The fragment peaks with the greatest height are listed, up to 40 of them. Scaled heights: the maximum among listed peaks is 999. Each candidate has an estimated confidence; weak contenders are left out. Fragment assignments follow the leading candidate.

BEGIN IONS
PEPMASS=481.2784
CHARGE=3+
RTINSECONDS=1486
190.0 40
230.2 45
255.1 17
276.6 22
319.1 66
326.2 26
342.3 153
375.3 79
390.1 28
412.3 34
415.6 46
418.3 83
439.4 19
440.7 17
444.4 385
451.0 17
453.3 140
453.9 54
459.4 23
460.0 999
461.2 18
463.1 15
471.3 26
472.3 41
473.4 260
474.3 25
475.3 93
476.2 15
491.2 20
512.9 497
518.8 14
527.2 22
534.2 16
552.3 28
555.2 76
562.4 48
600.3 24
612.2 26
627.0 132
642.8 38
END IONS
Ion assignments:
y(2): 473.4
y(4)++: 444.4
y(5)++: 512.9
y(5)+++: 342.3
y(6)++: 562.4
y(7)++: 627.0
b(1): 190.0
b(2): 319.1
b(4): 555.2
b(5): 612.2
a(3): 390.1
b(3) or y(7)+++: 418.3
p-H2O+++: 475.3
y(2) 13C: 474.3
Peptide call: [+42.0106]-M[+15.9949]EVHGK[+229.1629]PK[+229.1629]
Reliability: 99%
PTMs: acetylation on the N-terminus, oxidation on M1, a TMT 6/10/11-plex tag on K6 and a TMT 6/10/11-plex tag on K8 | Molecular formula: C58[13C]8H110N14[15N]2O17S | Precursor error: -2.1 ppm | Intensity explained: 51% | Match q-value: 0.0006

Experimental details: The sample under study is from Homo sapiens. Proteins were digested with trypsin. Fragment spectra were generated by CID and measured on Orbitrap Fusion Lumos. Low-resolution MS/MS; allow 0.5 m/z on fragment masses.